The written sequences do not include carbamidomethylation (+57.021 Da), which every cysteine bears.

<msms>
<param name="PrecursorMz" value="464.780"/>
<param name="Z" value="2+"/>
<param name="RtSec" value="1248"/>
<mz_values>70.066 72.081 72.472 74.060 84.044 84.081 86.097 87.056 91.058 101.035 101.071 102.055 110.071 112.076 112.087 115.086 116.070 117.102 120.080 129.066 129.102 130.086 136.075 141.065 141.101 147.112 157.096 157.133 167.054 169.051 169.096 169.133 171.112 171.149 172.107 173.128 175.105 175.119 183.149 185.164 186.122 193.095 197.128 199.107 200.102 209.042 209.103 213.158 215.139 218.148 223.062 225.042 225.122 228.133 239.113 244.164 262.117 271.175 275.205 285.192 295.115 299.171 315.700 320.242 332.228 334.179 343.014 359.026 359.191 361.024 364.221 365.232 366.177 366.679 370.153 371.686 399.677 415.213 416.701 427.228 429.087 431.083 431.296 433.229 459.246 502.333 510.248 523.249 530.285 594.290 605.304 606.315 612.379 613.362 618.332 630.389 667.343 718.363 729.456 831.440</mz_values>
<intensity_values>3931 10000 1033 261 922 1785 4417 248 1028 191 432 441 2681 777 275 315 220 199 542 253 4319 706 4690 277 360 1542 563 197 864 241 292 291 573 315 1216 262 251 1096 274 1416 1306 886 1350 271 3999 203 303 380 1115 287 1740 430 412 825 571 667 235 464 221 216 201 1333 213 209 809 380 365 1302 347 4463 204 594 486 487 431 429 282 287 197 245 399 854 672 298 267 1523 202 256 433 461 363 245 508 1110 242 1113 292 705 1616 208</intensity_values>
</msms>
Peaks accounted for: [(147.11, "y1 +K"), (275.21, "y2 +K"), (332.23, "y3 +G"), (431.30, "y4 +V"), (502.33, "y5 +A"), (630.39, "y6 +Q"), (315.70, "y6^2"), (729.46, "y7 +V"), (365.23, "y7^2"), (101.04, "b1 +[Carbamyl]-G"), (200.10, "b2 +V"), (299.17, "b3 +V"), (427.23, "b4 +Q"), (129.10, "y1-H2O"), (130.09, "y1-NH3"), (613.36, "y6-NH3"), (172.11, "a2"), (271.18, "a3"), (228.13, "AVG internal"), (285.19, "VGK internal"), (72.08, "Imm-V"), (84.04, "Imm-Q-NH3"), (84.08, "Imm-K-NH3"), (101.07, "Imm-Q")]
Best match: [Carbamyl]-GVVQAVGKK
Assignment confidence: favoured, 80%
Precursor neutral mass: 927.545 Da

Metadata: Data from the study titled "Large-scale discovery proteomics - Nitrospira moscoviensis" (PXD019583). The material is from Nitrospira moscoviensis. Conditions of this sample: run type: fraction series; strain: M-1; genome: NZ_CP011801.1; material: cells; medium: NOB mineral salts medium with nitrite; setting: membrane bioreactor, steady state; extract: soluble protein fraction, high pH reversed-phase fractionated; fraction: high pH fraction 3. The protein sample was treated with trypsin for digestion. Spectra were acquired on Q Exactive.